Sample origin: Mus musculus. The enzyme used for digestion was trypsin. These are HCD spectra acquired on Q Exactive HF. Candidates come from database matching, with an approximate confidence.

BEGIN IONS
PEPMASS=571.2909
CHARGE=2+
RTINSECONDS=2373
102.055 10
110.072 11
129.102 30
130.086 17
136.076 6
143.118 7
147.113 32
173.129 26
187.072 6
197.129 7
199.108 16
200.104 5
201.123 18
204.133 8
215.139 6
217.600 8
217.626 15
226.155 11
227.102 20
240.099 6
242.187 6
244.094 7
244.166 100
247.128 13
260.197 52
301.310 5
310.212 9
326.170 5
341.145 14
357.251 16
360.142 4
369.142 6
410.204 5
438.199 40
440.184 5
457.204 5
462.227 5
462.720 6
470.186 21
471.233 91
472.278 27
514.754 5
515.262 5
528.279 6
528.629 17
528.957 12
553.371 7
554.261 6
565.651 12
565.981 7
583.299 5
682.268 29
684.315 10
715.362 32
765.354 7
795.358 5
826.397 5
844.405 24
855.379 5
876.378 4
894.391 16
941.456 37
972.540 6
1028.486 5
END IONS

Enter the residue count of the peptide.
A total of 10 residues.

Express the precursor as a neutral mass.
(m/z − 1.00728) × 2 = 1140.567 Da.

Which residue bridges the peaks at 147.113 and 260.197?
The interval measures 113.084 and matches leucine or isoleucine (L/I), residue mass 113.084.

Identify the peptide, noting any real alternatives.
LSPENEPDLK (almost certain)

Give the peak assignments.
Imm-E = 102.055; y1-H2O+ = 129.102; y1-NH3+ = 130.086; y1+ = 147.113; a2+ = 173.129; b2+ = 201.123; y2-H2O+ = 242.187; y2+ = 260.197; PDL internal = 326.170; PEN internal = 341.145; y8-H2O++ = 462.227; y8-NH3++ = 462.720; PENE internal = 470.186; y8++ = 471.233; y4+ = 472.278; y9++ = 514.754; PENEPD internal = 682.268; y6+ = 715.362; y7-H2O+ = 826.397; y7+ = 844.405; y8+ = 941.456; y9+ = 1028.486
Probable co-eluting peptide: QQEAPPGGEID (2+), giving y2+ = 247.128; b4+ = 457.204; b5+ = 554.261; y7+ = 684.315; b8+ = 765.354; b9+ = 894.391